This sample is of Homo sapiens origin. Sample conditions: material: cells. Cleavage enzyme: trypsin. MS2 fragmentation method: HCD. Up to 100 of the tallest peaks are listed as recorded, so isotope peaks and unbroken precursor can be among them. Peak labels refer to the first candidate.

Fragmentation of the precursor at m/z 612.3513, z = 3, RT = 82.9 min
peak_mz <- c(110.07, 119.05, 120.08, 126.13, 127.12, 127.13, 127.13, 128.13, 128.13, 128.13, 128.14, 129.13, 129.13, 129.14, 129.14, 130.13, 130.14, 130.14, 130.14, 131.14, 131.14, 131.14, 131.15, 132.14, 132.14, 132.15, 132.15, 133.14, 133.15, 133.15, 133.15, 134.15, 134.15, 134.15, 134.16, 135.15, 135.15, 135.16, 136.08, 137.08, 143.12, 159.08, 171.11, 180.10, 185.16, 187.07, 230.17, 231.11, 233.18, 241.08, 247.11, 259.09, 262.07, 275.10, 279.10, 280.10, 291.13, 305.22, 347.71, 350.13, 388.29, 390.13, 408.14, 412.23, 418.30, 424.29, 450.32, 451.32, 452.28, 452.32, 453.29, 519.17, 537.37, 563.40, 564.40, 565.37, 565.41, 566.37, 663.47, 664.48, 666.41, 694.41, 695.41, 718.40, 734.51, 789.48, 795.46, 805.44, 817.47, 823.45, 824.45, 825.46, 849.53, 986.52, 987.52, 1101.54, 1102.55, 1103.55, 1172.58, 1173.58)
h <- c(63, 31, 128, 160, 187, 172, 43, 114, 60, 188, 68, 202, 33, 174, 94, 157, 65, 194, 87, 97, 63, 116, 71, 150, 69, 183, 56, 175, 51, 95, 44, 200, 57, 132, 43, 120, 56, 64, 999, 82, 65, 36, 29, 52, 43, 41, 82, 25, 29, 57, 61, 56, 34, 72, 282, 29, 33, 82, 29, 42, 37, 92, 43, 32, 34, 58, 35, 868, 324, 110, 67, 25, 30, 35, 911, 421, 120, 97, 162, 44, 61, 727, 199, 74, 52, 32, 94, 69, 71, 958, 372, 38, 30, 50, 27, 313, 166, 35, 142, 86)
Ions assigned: imm. Y at 136.08; b4 at 823.45; y2 at 564.40; y1 at 451.32; b3 at 694.41; b2 at 565.37; b4 M+1 at 824.45; b1 at 452.28; b6 at 1101.54; internal YD at 279.10; reporter at 129.13; reporter at 134.15; b3 M+1 at 695.41; reporter at 130.14; reporter at 128.13; reporter at 127.12; reporter at 132.15; reporter at 133.14; reporter at 129.14; reporter at 127.13; b6 M+1 at 1102.55; y3 at 663.47; reporter at 126.13; reporter at 130.13; reporter at 132.14; b7 at 1172.58; reporter at 134.15; imm. F at 120.08; reporter at 135.15; y2 M+1 at 565.41; reporter at 131.14; reporter at 128.13; y1 M+1 at 452.32; reporter at 131.14; b2 M+1 at 566.37; reporter at 133.15; reporter at 129.14; a4 at 795.46; internal EYD-H2O at 390.13; reporter at 130.14; b7 M+1 at 1173.58; imm. Y M+1 at 137.08; whole tag at 305.22; reporter at 131.15; b4-H2O at 805.44; reporter at 132.14; reporter at 128.14; b1 M+1 at 453.29; reporter at 130.14; internal AV-CO at 143.12; reporter at 135.16; reporter at 131.14; a3 at 666.41; reporter at 128.13; a1 at 424.29; internal EE-H2O at 241.08; reporter at 134.15; reporter at 132.15; reporter at 135.15; internal EE at 259.09; y4 at 734.51; reporter at 133.15; b5 at 986.52; y3 M+1 at 664.48; reporter at 133.15; internal EYD at 408.14; reporter at 127.13; reporter at 134.16; internal YDA at 350.13; internal DA at 187.07; b4 M+2 at 825.46; internal DA-CO at 159.08; b6 M+2 at 1103.55; reporter at 129.13; y5 at 849.53; a2 at 537.37; internal YD M+1 at 280.10; internal AV at 171.11; b5 M+1 at 987.52
Candidate sequences:
1) [TMTpro]-FLEEYDAVLK[TMTpro] - confident, 99%
Monoisotopic mass: 1834.0373 Da; Matched intensity: 93%; Bonds covered: 9 of 9; Protein: Zinc transporter ZIP10 (SLC39A10, Q9ULF5); Organism: Homo sapiens